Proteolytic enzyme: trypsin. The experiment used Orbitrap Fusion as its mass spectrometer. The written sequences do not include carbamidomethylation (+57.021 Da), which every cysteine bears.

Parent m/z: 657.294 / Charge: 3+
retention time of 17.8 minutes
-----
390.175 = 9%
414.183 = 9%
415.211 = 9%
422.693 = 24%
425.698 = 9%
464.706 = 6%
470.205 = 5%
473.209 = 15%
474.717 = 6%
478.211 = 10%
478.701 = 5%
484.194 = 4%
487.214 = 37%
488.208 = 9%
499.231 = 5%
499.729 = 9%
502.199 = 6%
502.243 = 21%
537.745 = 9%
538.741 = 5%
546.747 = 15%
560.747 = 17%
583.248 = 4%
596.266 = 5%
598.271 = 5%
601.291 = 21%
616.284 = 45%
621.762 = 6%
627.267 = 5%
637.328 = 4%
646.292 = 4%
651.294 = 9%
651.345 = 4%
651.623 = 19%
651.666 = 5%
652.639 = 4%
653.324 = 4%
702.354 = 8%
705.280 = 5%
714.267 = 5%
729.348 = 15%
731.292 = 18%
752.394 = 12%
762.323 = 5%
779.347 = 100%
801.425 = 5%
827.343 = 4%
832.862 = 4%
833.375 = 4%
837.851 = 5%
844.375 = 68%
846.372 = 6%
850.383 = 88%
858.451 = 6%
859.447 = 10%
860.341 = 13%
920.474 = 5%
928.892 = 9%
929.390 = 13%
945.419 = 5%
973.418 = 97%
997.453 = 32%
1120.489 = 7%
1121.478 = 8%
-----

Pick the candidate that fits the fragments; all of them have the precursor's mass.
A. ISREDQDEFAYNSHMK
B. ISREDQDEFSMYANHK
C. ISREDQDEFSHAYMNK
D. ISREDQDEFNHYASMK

Select A (ISREDQDEFAYNSHMK).

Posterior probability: 99%
Ion assignments: [(390.175, "y6^2+"), (414.183, "b7-17^2+"), (415.211, "y3"), (422.693, "b7^2+"), (425.698, "y7^2+"), (478.211, "b8-18^2+"), (478.701, "b8-17^2+"), (487.214, "b8^2+"), (488.208, "internal SRED"), (499.231, "y8^2+"), (502.199, "internal YNSH"), (502.243, "y4"), (560.747, "b9^2+"), (596.266, "b10^2+"), (598.271, "y5-18"), (601.291, "b5"), (616.284, "y5"), (651.294, "precursor-18^3+"), (651.623, "precursor-17^3+"), (729.348, "b6"), (762.323, "y6-17"), (779.347, "y6"), (827.343, "b7-17"), (837.851, "b14-18^2+"), (844.375, "b7"), (850.383, "y7"), (928.892, "y15^2+"), (929.390, "y15^2+ M+1"), (945.419, "a8"), (973.418, "b8"), (997.453, "y8"), (1120.489, "b9")]